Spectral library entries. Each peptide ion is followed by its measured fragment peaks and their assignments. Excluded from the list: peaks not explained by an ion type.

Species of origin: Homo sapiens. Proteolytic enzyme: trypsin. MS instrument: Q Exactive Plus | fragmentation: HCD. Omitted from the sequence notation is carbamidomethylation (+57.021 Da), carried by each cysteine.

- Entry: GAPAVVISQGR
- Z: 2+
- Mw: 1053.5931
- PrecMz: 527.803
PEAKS
141.102 Th / 18 = int AP-CO
169.097 Th / 39 = int AP
175.119 Th / 12 = y1
201.124 Th / 9 = int IS
226.118 Th / 13 = b3
240.134 Th / 8 = int APA
268.165 Th / 37 = int PAV
297.154 Th / 9 = b4
367.235 Th / 17 = int PAVV
447.228 Th / 36 = y4
463.773 Th / 50 = y9++
560.318 Th / 57 = y5
659.383 Th / 100 = y6
758.451 Th / 69 = y7
829.494 Th / 40 = y8
926.537 Th / 19 = y9
Posterior probability: 99%